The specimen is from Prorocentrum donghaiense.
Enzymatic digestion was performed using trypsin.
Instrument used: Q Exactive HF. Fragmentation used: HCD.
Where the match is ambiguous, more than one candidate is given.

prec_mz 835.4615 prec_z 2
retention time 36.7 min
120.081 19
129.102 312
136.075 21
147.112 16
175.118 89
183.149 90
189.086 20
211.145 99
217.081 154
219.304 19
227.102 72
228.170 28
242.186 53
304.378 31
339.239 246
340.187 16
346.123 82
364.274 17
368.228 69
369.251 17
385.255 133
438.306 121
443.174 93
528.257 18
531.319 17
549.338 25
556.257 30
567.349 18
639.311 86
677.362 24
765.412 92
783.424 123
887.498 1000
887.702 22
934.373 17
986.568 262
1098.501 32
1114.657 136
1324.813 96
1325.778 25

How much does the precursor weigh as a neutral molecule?
In daltons, 1668.908, from (m/z − 1.00728) × 2.

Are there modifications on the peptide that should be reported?
No.

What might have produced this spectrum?
TDEPLKVPIYEPLR
Probability correct: 99%
Alternatives: nothing close

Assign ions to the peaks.
136.075 = imm(Y) | 175.118 = y1 | 183.149 = internal PL-CO | 189.086 = a2 | 211.145 = internal PL | 217.081 = b2 | 227.102 = internal EP | 228.170 = internal KV | 242.186 = internal LK | 339.239 = internal PLK | 340.187 = internal EPL | 346.123 = b3 | 368.228 = y3-NH3 | 385.255 = y3 | 438.306 = internal PLKV | 443.174 = b4 | 556.257 = b5 | 677.362 = y5 | 765.412 = b7-H2O | 783.424 = b7 | 887.498 = y7 | 986.568 = y8 | 1114.657 = y9 | 1324.813 = y11

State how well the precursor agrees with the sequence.
Taking 835.4616 as the calculated m/z, the error equals -0.1 ppm.